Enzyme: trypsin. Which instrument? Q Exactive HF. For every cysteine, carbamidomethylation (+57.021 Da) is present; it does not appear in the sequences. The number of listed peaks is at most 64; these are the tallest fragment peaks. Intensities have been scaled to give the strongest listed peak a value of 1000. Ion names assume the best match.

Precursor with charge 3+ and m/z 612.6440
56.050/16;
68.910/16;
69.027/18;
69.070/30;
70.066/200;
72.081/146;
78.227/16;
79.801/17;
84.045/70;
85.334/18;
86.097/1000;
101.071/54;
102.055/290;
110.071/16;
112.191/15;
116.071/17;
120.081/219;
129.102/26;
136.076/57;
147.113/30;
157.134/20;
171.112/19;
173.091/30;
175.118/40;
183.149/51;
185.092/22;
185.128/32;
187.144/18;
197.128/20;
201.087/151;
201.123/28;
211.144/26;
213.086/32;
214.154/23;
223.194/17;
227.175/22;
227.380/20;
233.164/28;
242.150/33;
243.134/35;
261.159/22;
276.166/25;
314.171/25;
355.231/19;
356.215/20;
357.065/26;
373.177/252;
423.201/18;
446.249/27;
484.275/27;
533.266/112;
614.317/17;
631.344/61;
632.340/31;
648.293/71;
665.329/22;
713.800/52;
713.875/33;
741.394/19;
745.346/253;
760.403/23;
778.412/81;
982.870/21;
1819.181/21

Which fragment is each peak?
* 70.066 = imm P
* 84.045 = imm E-H2O
* 86.097 = imm L/I
* 101.071 = a1
* 102.055 = imm E
* 120.081 = imm F
* 157.134 = internal IA-CO
* 173.091 = internal AE-CO
* 175.118 = y1
* 185.092 = internal PD-CO
* 185.128 = internal IA
* 201.087 = internal AE
* 213.086 = internal PD
* 214.154 = a2
* 227.175 = internal LL
* 233.164 = internal FI-CO
* 242.150 = b2
* 243.134 = internal LE
* 261.159 = internal FI
* 276.166 = y2
* 314.171 = internal IAE
* 355.231 = b3
* 356.215 = internal LLE
* 373.177 = y6 2+
* 484.275 = b4
* 533.266 = y4
* 614.317 = b5-NH3
* 631.344 = b5
* 648.293 = y5
* 745.346 = y6
* 760.403 = b6-H2O
* 778.412 = b6

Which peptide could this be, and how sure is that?
QLLEFFIAEPDEQTR
ID confidence: 99%
Next best: -

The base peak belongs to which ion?
What appears at m/z 86.097 is imm L/I, namely the immonium ion of leucine or isoleucine.

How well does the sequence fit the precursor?
Calculated m/z 612.6440 implies an error of 0.0 ppm.

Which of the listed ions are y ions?
y1, y2, y4, y5 and y6.